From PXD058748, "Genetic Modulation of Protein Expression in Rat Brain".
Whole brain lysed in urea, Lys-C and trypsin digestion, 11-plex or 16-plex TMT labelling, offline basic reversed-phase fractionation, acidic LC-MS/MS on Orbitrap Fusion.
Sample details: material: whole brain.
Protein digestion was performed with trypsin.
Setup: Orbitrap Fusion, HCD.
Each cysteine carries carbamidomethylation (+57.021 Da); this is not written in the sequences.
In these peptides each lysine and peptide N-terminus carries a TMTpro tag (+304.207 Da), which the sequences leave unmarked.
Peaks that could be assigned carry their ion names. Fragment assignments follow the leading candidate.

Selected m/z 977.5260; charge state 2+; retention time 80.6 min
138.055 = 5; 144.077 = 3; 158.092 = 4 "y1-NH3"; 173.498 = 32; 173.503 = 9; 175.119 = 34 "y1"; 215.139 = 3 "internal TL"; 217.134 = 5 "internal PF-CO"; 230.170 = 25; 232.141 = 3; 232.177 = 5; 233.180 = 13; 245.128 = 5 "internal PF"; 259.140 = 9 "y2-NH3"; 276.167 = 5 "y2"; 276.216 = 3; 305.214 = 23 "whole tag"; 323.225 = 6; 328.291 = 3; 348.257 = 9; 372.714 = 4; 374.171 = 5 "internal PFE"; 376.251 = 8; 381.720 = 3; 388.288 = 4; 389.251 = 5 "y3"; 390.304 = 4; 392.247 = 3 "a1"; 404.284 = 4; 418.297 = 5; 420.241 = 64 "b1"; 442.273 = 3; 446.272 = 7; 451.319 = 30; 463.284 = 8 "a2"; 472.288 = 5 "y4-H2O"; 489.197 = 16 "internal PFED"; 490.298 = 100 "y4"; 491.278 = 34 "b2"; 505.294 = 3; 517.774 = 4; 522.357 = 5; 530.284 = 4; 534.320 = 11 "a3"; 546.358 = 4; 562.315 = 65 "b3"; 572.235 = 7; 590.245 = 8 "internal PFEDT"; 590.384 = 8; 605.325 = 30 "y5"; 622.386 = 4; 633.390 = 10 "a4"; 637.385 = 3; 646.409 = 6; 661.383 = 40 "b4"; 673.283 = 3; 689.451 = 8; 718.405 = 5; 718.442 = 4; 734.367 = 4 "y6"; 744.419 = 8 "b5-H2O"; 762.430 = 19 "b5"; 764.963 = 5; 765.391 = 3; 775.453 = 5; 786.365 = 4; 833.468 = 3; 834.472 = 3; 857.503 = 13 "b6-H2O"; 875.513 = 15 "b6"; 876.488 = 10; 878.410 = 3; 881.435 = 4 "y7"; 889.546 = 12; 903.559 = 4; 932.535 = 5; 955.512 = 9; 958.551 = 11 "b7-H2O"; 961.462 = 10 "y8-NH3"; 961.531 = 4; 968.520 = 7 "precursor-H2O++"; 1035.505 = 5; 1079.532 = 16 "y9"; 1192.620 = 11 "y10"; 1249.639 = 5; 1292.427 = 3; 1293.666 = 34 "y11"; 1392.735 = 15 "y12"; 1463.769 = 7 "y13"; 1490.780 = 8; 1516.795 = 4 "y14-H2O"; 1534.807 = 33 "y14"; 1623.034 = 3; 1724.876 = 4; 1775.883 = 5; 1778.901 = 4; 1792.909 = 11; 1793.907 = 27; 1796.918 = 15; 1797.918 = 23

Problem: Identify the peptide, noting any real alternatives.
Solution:
  DAAVTLTPFEDTLTR | very high, 99%

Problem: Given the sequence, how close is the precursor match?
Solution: That is an error of -0.3 ppm, since the calculated m/z is 977.5263.

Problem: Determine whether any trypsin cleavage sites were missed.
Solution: Count: 0.

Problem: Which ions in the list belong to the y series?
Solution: y1, y2, y3, y4, y5, y6, y7, y9, y10, y11, y12, y13 and y14.